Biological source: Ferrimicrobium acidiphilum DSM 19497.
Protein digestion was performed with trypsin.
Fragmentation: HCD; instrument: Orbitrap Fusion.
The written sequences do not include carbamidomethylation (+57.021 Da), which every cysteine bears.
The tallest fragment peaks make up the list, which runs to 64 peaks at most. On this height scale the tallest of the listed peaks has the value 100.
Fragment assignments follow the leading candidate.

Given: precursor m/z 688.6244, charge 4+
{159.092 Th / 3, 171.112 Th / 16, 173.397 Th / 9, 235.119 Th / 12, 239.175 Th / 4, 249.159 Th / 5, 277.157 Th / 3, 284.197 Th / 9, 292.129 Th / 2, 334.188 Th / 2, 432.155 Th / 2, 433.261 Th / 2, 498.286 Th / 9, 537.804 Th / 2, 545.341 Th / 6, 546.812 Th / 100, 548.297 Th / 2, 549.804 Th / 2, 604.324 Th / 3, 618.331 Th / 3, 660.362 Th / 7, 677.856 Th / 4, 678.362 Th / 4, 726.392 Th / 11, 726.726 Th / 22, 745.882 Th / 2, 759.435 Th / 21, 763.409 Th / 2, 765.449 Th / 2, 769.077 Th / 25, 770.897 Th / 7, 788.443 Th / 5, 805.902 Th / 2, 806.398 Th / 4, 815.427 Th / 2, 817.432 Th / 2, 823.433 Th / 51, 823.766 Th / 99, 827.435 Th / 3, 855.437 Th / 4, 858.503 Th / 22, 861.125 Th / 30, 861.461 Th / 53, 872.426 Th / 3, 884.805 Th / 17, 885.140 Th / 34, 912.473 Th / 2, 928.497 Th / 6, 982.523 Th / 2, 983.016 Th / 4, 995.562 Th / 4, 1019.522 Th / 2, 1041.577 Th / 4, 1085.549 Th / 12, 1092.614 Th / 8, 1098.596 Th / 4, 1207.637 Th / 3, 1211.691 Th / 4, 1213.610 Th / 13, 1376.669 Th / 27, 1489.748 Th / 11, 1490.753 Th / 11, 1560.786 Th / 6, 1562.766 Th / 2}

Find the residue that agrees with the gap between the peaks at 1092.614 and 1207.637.
Peak-to-peak difference 115.023; matches asparagine (N) with deamidation, residue mass 115.027.

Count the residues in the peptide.
25 amino acid residues.

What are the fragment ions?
{"y(5)": 545.341, "y(6)": 660.362, "y(7)": 759.435, "y(8)": 858.503, "y(9)": 995.562, "y(9)++": 498.286, "y(10)": 1092.614, "y(10)++": 546.812, "y(11)": 1207.637, "y(11)++": 604.324, "y(12)++": 677.856, "y(13)++": 770.897, "y(14)++": 827.435, "y(18)++": 982.523, "y(20)+++": 726.392, "y(21)+++": 769.077, "y(22)+++": 823.433, "y(23)+++": 861.125, "y(24)+++": 884.805, "b(2)": 171.112, "b(3)": 284.197, "b(7)": 788.443, "b(11)": 1098.596, "b(11)++": 549.804, "b(12)": 1211.691, "y(10)-H2O++": 537.804, "PH internal": 235.119, "IY-CO internal": 249.159, "IY internal": 277.157, "YQ internal": 292.129, "PHV internal": 334.188, "immonium W": 159.092, "y(12)++ isotope": 678.362, "y(20)+++ isotope": 726.726, "y(22)+++ isotope": 823.766, "y(23)+++ isotope": 861.461, "y(24)+++ isotope": 885.140}

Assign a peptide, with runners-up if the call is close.
VAIYQGRPGGVLWFN(+0.98)PHVVDLTGVR [0.99]

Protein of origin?
Serine/threonine phosphatase stp (stp2, A0A0D8FTE3), residues 322 to 346.

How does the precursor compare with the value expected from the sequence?
Error +1.0 ppm vs. calculated m/z 688.6237.